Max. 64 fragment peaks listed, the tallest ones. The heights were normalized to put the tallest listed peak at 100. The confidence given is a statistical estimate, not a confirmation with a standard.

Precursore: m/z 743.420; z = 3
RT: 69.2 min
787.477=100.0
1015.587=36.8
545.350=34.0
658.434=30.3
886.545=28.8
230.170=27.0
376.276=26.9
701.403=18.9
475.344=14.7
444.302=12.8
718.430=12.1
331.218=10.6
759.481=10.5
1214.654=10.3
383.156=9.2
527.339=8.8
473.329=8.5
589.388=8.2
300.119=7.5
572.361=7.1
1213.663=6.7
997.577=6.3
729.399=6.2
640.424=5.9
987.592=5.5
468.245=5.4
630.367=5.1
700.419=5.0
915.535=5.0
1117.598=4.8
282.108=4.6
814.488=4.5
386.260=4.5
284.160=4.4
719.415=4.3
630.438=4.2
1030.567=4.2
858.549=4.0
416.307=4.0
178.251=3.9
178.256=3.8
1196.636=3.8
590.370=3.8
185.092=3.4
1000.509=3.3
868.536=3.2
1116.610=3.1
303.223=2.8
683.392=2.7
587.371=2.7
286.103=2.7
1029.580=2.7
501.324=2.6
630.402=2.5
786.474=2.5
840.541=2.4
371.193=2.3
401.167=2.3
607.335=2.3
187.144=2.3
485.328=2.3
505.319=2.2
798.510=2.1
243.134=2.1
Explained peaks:
- 376.276: y1
- 475.344: y2
- 589.388: y3
- 718.430: y4
- 1029.580: y7
- 1116.610: y8
- 1213.663: y9
- 607.335: y9++
- 331.218: b1
- 444.302: b2
- 545.350: b3
- 658.434: b4
- 787.477: b5
- 886.545: b6
- 1015.587: b7
- 572.361: y3-NH3
- 700.419: y4-H2O
- 701.403: y4-NH3
- 814.488: y5-NH3
- 915.535: y6-NH3
- 1196.636: y9-NH3
- 527.339: b3-H2O
- 640.424: b4-H2O
- 868.536: b6-H2O
- 997.577: b7-H2O
- 303.223: a1
- 416.307: a2
- 630.438: a4
- 759.481: a5
- 858.549: a6
- 987.592: a7
- 185.092: internal-PS
- 243.134: internal-LE
- 282.108: internal-PSD(-18.01)
- 286.103: internal-SD(-18.01)T
- 383.156: internal-PSD(-18.01)T
- 230.170: intact tag
Leading candidate: (+229.16)-TITLEVEPSD(-18.01)TIENVK(+229.16) [45%]; else (+229.16)-TITLEVEPSDT(-18.01)IENVK(+229.16) [25%]; else (+229.16)-TITLEVEPS(-18.01)DTIENVK(+229.16) [10%]
These differ only in where the modification sits.
Neutral mass: 2227.238 Da

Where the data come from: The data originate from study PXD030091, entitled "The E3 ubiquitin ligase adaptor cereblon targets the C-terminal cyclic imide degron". The study covers Homo sapiens and Bos taurus. Sample conditions: strain: HEK293T; material: cultured cells; extract: tryptic peptides, high-pH reversed-phase fraction; fraction: 8. The proteins had been digested by trypsin. Note that the data were acquired on Orbitrap Fusion Lumos with HCD fragmentation.